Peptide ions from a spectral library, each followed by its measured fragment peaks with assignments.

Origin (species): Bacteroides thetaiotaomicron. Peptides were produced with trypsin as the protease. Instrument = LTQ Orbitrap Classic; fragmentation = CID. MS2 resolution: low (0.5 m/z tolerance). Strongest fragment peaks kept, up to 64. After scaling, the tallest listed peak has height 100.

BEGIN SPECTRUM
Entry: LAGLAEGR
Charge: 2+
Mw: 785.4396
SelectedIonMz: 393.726
157.17 (9.5) = a2 or y1-H2O, 175.19 (1.2) = y1, 185.09 (19.9) = b2,
232.25 (5.3) = y2, 242.23 (4.7) = b3, 265.94 (2.7),
301.68 (1.7), 311.36 (1.1), 327.23 (18.1),
337.36 (2.2), 338.62 (1.1), 348.51 (1.3),
355.10 (21.7), 357.05 (16.2), 361.25 (16.4) = y3,
366.39 (10.4), 371.66 (1.0), 372.52 (22.4),
373.78 (4.5), 374.48 (1.2), 375.68 (2.1),
376.42 (1.7), 380.54 (1.0), 381.98 (11.8),
384.73 (17.6) = p-H2O^2, 385.47 (12.0), 387.09 (2.3),
387.79 (10.9), 398.36 (1.5), 402.39 (1.9),
426.34 (7.7) = b5, 430.53 (2.4), 432.31 (65.3) = y4,
433.35 (4.3) = y4+i, 466.01 (4.3), 475.40 (3.3),
516.63 (1.8), 521.53 (9.3), 537.23 (1.5),
545.43 (3.6) = y5, 555.33 (3.5) = b6, 602.44 (100.0) = y6,
603.50 (6.9) = y6+i, 673.48 (9.0) = y7
END SPECTRUM
ID confidence: 0.99

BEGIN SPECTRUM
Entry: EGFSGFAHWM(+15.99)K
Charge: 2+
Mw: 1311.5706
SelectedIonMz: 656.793
294.19 (1.4) = y2, 411.29 (1.1), 429.28 (14.5),
480.29 (3.5) = y3, 490.32 (2.0) = y8^2, 507.26 (4.7),
525.28 (5.2), 564.18 (1.9), 567.34 (1.1),
591.05 (1.7), 592.53 (4.4) = y10^2, 607.52 (1.4),
616.05 (17.2), 617.35 (3.2) = y4, 625.00 (18.0),
629.82 (1.2), 638.68 (6.2), 639.47 (3.6),
648.02 (100.0) = p-H2O^2, 678.32 (1.4) = b7-H2O, 688.34 (2.7) = y5,
767.52 (1.9), 815.37 (1.7) = b8-H2O, 833.39 (4.3) = b8,
835.41 (1.4), 892.43 (2.4) = y7, 979.45 (2.5) = y8,
1001.41 (1.1) = b9-H2O, 1019.56 (1.7), 1148.44 (1.6) = b10-H2O,
1166.49 (1.9)
END SPECTRUM
ID confidence: 0.99

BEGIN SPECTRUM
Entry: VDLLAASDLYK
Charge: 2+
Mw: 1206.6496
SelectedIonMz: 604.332
186.24 (3.5), 214.07 (4.5), 215.15 (2.5) = b2,
310.26 (3.8), 327.20 (2.6), 328.18 (5.7) = b3,
342.26 (2.3), 390.24 (2.9), 395.26 (3.7),
413.16 (8.4) = a4, 423.24 (5.5), 441.16 (8.9) = b4 or y8^2,
484.35 (2.3) = a5, 494.42 (2.6), 497.33 (2.2) = y9^2,
512.28 (10.9) = b5, 537.46 (2.0), 538.36 (7.6) = y4,
559.85 (2.6), 565.59 (3.3), 571.52 (2.5),
577.23 (2.5), 580.44 (2.8), 581.29 (2.6),
582.35 (4.4), 583.20 (21.1) = b6, 585.52 (4.7),
586.40 (6.1), 587.35 (2.5), 588.36 (2.2),
589.49 (3.0), 590.67 (3.0), 591.79 (6.7),
592.57 (5.5), 593.59 (2.5), 594.66 (11.2),
595.50 (11.3) = p-H2O^2, 597.48 (2.3), 625.38 (12.6) = y5,
652.02 (2.1), 654.64 (3.3), 662.49 (3.2),
670.23 (4.1), 693.63 (2.4), 696.40 (27.3) = y6,
697.68 (3.7), 709.34 (3.7), 710.80 (5.2),
711.57 (5.2), 741.71 (17.9), 742.58 (2.8),
766.93 (4.4), 767.53 (47.8) = y7, 798.22 (100.0),
799.19 (25.7), 800.39 (2.4), 822.27 (2.1),
828.45 (2.4), 831.78 (2.5), 852.73 (3.3),
880.60 (12.1) = y8 or b9-H2O, 898.44 (4.0) = b9, 993.53 (6.7) = y9,
1061.57 (6.2) = b10
END SPECTRUM
ID confidence: 0.99

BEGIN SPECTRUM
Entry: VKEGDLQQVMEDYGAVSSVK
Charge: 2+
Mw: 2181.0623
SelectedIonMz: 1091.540
420.25 (15.6) = y4, 519.41 (8.3) = y5, 529.37 (16.3) = b5,
590.38 (5.6) = y6, 642.46 (8.9) = b6, 647.41 (16.6) = y7,
752.42 (10.8) = b7-H2O, 753.45 (9.1), 770.50 (23.9) = b7,
810.50 (100.0) = y8, 811.50 (21.9) = y8+i, 881.54 (5.8) = b8-NH3,
898.49 (22.8) = b8, 899.47 (7.9) = b8+i, 925.49 (33.6) = y9,
926.49 (11.4) = y9+i, 969.60 (5.7) = a9, 979.54 (5.7) = b9-H2O,
980.60 (7.5) = b9-NH3, 997.56 (43.2) = b9, 998.63 (12.3) = b9+i,
1000.82 (8.5), 1009.59 (6.5) = b19-H2O^2, 1042.30 (15.7) = y19^2,
1054.55 (29.7) = y10, 1055.56 (12.5) = y10+i, 1059.07 (14.5),
1059.88 (12.1), 1073.23 (6.4), 1073.86 (27.5),
1074.75 (8.8), 1082.79 (29.5) = p-H2O^2, 1128.52 (18.5) = b10,
1185.61 (68.1) = y11, 1186.58 (30.9) = y11+i, 1257.62 (23.6) = b11,
1258.56 (6.8) = b11+i, 1284.61 (41.9) = y12, 1285.65 (18.7) = y12+i,
1355.71 (6.7) = b12-NH3, 1372.63 (83.3) = b12, 1373.63 (38.3) = b12+i,
1394.50 (5.6), 1395.63 (19.8) = y13-NH3, 1396.71 (8.4) = y13-NH3+i,
1412.71 (25.7) = y13, 1413.71 (15.2) = y13+i, 1523.79 (11.2) = y14-NH3,
1524.88 (5.8) = y14-NH3+i, 1535.63 (16.6) = b13, 1536.71 (11.9) = b13+i,
1540.69 (19.4) = y14, 1541.66 (9.0) = y14+i, 1653.81 (45.6) = y15,
1654.90 (32.9) = y15+i, 1663.74 (11.9) = b15, 1664.75 (6.4) = b15+i,
1762.80 (25.6) = b16, 1763.80 (20.7) = b16+i, 1825.84 (11.5) = y17,
1826.81 (7.1) = y17+i, 1849.94 (6.1) = b17, 1936.95 (5.6),
1955.81 (6.9)
END SPECTRUM
ID confidence: 0.99